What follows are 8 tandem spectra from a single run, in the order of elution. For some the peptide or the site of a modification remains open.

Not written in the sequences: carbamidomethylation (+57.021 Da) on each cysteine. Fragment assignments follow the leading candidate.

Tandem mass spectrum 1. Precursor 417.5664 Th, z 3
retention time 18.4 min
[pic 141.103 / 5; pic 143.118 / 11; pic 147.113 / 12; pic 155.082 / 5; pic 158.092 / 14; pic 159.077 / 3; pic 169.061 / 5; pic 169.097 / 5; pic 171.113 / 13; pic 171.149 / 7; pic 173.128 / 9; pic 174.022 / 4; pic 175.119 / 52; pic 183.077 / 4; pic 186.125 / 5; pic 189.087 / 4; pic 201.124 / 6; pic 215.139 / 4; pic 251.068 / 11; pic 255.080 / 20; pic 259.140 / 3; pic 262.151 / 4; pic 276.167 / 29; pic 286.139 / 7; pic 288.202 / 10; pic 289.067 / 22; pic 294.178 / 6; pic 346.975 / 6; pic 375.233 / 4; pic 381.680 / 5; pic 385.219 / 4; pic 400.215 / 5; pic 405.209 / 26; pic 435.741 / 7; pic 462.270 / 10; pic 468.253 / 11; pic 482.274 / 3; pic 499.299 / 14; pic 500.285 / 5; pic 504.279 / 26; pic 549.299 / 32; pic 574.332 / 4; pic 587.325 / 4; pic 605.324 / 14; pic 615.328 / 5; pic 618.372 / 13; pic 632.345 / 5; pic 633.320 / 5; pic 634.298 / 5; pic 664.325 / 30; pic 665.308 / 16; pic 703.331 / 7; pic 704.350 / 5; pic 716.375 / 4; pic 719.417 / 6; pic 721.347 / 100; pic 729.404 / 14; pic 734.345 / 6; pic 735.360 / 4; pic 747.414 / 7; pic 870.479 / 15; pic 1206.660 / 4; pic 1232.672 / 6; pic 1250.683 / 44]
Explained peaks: y1 = 175.119, y2 = 276.167, y3 = 405.209, y4 = 504.279, y5 = 605.324, b4 = 499.299, b6 = 747.414, y1-NH3 = 158.092, y2-NH3 = 259.140, y6-NH3 = 735.360, b4-NH3 = 482.274, b6-H2O = 729.404, a6 = 719.417, p = 1250.683
Peptide call: K[Methyl]RAEFTVETR
Probability: 0.85
Lower-ranked matches: none in contention

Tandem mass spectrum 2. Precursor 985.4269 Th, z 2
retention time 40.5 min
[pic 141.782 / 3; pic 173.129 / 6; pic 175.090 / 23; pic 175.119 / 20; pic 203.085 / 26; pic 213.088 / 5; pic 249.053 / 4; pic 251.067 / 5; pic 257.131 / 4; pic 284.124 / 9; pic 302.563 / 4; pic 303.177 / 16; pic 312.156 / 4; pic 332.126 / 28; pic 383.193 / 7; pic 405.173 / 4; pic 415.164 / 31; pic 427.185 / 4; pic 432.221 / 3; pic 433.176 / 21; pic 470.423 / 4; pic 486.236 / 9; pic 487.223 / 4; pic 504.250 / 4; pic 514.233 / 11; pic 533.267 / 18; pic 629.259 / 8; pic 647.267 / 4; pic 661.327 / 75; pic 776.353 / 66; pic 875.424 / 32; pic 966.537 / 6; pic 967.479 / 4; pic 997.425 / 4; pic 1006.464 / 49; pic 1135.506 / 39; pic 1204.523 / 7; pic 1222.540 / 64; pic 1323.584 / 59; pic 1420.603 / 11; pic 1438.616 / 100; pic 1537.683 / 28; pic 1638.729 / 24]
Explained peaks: y1 = 175.119, y2 = 303.177, y3 = 432.221, y4 = 533.267, y6 = 661.327, y7 = 776.353, y8 = 875.424, y9 = 1006.464, y10 = 1135.506, y11 = 1222.540, y12 = 1323.584, y13 = 1438.616, y14 = 1537.683, y15 = 1638.729, b2 = 203.085, b3 = 332.126, b4 = 433.176, b6 = 647.267, y11-H2O = 1204.523, y13-H2O = 1420.603, b4-H2O = 415.164, b5-H2O = 514.233, b6-H2O = 629.259, a2 = 175.090
Peptide call: MAETVDTSEMVN[Deamidated]GATEQR
Probability: 0.99
Lower-ranked matches: none in contention

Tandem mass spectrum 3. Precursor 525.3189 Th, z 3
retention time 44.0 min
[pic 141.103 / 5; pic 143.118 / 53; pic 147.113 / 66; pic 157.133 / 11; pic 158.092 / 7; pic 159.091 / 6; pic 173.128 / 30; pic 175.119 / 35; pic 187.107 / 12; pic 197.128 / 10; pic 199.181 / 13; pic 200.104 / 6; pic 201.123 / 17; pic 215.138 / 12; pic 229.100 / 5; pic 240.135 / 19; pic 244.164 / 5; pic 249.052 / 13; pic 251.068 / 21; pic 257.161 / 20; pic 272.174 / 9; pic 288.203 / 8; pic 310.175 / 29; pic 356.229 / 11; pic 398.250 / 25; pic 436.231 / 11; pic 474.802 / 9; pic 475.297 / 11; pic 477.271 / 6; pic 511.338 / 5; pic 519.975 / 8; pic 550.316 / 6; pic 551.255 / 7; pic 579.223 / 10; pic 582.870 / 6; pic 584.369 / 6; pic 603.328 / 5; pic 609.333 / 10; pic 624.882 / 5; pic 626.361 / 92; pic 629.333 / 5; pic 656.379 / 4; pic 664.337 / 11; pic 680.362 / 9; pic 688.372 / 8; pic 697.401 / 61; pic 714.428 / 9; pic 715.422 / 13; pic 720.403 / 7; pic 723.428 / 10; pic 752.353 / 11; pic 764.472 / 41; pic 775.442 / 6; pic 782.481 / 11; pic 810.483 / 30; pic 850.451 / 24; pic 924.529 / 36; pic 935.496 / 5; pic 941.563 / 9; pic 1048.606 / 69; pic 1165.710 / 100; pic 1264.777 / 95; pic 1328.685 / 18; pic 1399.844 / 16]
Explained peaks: y1 = 147.113, y2 = 310.175, y6 = 764.472, y8++ = 474.802, b3 = 398.250, b4 = 511.338, b5 = 626.361, b6 = 697.401, b7 = 810.483, b8 = 924.529, b10 = 1165.710, b11 = 1264.777, b12++ = 714.428, y12-H2O = 1399.844, b5-NH3 = 609.333, b6-NH3 = 680.362, int(NK[Methyl]) = 257.161, int(NK[Methyl]V) = 356.229
Peptide call: RQIIDAINK[Methyl]VVYK
Probability: 0.85
Lower-ranked matches: none in contention

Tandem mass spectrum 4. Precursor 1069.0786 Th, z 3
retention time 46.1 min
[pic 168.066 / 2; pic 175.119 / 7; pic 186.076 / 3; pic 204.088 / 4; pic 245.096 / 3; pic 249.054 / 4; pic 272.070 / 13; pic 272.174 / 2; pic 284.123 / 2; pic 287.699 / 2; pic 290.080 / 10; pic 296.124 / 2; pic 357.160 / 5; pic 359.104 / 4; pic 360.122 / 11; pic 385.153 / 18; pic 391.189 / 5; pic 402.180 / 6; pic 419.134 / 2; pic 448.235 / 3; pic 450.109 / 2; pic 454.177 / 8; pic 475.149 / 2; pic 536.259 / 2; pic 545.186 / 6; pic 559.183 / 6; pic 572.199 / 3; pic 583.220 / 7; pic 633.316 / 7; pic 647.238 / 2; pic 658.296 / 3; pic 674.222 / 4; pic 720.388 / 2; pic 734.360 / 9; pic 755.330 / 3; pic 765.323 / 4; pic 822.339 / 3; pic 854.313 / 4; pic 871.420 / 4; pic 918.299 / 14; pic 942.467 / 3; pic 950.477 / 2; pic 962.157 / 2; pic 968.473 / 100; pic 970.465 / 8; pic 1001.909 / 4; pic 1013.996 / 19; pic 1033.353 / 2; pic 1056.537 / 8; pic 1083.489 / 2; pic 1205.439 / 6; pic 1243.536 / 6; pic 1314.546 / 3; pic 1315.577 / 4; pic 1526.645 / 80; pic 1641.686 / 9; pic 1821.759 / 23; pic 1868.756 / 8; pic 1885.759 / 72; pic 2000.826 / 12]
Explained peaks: y1 = 175.119, y3 = 448.235, y5 = 633.316, y6 = 734.360, y7 = 871.420, y8 = 968.473, y9 = 1083.489, y10 = 1243.536, y11 = 1314.546, y13 = 1526.645, y14 = 1641.686, y16 = 1885.759, b2 = 272.070, b3 = 385.153, b4 = 545.186, b5 = 674.222, b10 = 1205.439, y8-H2O = 950.477, y16-NH3 = 1868.756, a3 = 357.160, int(P[Oxidation]M) = 245.096, int(PDA) = 284.123, int(CE) = 290.080, int(DP[Oxidation]M) = 360.122, int(QCL) = 402.180, int(CSGN) = 419.134, int(CEC) = 450.109, int(DP[Oxidation]MD) = 475.149, int(PDACD) = 559.183, int(P[Oxidation]MDPD) = 572.199
Peptide call: CQ[Ammonia-loss]LCECSGNIDP[Oxidation]MDPDACDPHTGQCLR
Probability: 0.40
Lower-ranked matches: CQ[Ammonia-loss]LCECSGNIDPM[Oxidation]DPDACDPHTGQCLR, probability 0.30
Same sequence; the site is what is uncertain.

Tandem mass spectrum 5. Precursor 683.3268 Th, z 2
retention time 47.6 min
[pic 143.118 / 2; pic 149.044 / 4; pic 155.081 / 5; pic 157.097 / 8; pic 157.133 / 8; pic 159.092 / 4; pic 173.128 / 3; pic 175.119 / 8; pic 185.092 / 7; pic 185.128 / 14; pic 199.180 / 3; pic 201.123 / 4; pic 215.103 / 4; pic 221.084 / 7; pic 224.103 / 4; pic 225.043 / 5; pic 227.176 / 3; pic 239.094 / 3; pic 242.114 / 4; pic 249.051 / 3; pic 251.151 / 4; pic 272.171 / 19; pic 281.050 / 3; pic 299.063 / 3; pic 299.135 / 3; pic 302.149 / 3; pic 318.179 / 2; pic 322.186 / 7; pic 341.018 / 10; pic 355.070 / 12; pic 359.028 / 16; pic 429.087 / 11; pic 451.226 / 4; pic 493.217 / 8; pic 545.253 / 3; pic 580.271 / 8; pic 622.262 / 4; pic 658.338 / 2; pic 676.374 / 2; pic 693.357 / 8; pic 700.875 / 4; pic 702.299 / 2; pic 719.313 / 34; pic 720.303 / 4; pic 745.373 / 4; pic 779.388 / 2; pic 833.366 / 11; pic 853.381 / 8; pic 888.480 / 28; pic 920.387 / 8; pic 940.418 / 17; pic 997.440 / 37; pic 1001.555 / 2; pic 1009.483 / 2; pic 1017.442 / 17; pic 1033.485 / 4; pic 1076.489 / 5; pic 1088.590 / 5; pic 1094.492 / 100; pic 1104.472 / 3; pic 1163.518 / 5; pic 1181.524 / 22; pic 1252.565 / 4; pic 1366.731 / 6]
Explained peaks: y1 = 175.119, y2 = 322.186, y3 = 451.226, y4 = 580.271, y5 = 693.357, y6 = 853.381, y7 = 940.418, y8 = 997.440, y9 = 1094.492, y10 = 1181.524, y11 = 1252.565, b2 = 185.128, y9-H2O = 1076.489, y10-H2O = 1163.518, a2 = 157.133, int(PG) = 155.081, int(SP-CO) = 157.097, int(SP) = 185.092, int(SPG-H2O) = 224.103, int(SPG) = 242.114
Peptide call: LASPGSCLEEFR
Probability: 0.99
Lower-ranked matches: none in contention

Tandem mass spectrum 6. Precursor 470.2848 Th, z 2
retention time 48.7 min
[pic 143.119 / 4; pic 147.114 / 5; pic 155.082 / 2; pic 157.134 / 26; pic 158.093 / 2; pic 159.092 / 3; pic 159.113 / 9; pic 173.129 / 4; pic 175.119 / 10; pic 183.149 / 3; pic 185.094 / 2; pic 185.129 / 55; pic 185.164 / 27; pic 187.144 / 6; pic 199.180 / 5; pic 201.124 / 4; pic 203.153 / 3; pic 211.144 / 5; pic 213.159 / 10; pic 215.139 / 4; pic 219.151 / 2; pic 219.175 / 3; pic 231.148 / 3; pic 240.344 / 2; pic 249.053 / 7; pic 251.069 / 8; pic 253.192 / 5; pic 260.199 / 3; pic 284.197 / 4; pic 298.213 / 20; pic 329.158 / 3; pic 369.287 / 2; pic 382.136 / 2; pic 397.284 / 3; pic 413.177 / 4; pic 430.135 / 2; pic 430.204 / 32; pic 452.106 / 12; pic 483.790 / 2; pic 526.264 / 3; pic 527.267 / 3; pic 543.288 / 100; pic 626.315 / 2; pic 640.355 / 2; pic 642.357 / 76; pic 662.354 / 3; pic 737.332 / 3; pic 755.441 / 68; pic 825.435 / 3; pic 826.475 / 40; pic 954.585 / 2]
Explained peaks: y1 = 175.119, y3 = 329.158, y4 = 430.204, y5 = 543.288, y6 = 642.357, y7 = 755.441, y8 = 826.475, b2 = 185.129, b3 = 298.213, b4 = 397.284, y1-NH3 = 158.093, y4-NH3 = 413.177, y5-NH3 = 526.264, a2 = 157.134, a4 = 369.287, int(LV-CO) = 185.164, int(IT-CO) = 187.144, int(LV) = 213.159, int(IT) = 215.139, int(ALV) = 284.197
Peptide call: IALVITD[Dehydrated]GR
Probability: 0.75
Lower-ranked matches: IALVIT[Dehydrated]DGR, probability 0.10
Same sequence; the site is what is uncertain.

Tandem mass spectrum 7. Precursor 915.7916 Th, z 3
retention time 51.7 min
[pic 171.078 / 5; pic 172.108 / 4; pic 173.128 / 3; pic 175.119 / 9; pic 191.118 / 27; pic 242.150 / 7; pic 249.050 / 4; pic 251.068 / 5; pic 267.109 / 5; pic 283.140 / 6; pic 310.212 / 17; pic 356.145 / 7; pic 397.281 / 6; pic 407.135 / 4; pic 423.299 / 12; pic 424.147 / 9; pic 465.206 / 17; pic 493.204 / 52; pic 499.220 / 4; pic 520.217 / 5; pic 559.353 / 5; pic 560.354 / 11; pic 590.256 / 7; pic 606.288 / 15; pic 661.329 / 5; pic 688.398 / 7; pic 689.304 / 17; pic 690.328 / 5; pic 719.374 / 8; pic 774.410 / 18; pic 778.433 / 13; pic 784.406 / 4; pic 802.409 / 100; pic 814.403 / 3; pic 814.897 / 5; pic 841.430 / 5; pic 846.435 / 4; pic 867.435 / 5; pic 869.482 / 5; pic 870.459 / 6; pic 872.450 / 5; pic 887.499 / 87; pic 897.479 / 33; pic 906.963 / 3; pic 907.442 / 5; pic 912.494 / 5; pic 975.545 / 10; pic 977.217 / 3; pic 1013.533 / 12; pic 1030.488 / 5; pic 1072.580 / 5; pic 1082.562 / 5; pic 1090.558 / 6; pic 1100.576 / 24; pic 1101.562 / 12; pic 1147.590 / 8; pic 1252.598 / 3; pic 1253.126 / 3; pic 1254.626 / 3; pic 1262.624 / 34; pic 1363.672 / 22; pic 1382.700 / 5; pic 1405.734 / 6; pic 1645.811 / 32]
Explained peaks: y1 = 175.119, y5 = 559.353, y6 = 688.398, y9 = 975.545, y10 = 1090.558, y11 = 1147.590, y12 = 1262.624, y13 = 1363.672, y16 = 1645.811, y24++ = 1252.598, b2 = 242.150, b8 = 912.494, b9 = 1013.533, b10 = 1100.576, b12 = 1254.626, b13 = 1382.700, y10-H2O = 1072.580, y16-H2O++ = 814.403, y16-NH3++ = 814.897, b10-H2O = 1082.562, int(PGQ) = 283.140
Peptide call: LQLDRSQATSPGQTN[Deamidated]GDSSLEVLATR
Probability: 0.99
Lower-ranked matches: none in contention

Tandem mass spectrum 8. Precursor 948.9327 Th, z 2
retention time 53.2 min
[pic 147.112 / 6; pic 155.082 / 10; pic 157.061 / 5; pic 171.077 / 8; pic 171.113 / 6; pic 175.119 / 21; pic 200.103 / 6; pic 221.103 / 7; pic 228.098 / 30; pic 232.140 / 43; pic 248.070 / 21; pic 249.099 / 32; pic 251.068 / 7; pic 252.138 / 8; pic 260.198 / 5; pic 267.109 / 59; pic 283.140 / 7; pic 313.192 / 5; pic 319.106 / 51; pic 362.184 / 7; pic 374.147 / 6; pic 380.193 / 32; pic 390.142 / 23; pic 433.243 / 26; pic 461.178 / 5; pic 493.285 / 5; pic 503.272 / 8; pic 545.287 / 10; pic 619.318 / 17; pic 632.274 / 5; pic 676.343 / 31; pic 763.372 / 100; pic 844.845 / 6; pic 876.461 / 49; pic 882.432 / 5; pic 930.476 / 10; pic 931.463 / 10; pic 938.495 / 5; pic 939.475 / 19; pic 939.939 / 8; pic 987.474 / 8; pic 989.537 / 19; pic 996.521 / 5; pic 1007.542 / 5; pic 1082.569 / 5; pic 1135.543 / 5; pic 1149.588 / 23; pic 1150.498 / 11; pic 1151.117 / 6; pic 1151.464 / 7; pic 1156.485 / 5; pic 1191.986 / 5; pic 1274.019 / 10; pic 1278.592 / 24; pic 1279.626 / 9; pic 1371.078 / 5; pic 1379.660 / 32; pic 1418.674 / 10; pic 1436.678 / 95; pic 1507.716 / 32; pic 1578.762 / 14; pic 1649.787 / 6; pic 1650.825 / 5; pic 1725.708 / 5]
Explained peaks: nothing assigned
Peptide call: unidentified

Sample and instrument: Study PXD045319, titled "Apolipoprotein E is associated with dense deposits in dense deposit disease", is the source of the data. Origin (species): Homo sapiens. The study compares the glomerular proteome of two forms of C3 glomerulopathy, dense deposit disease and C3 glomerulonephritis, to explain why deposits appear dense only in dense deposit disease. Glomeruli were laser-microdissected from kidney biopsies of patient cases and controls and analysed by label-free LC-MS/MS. Sample conditions: material: laser-microdissected glomeruli (FFPE kidney biopsy); clinical group: C3 glomerulonephritis. Enzyme used for proteolysis: trypsin.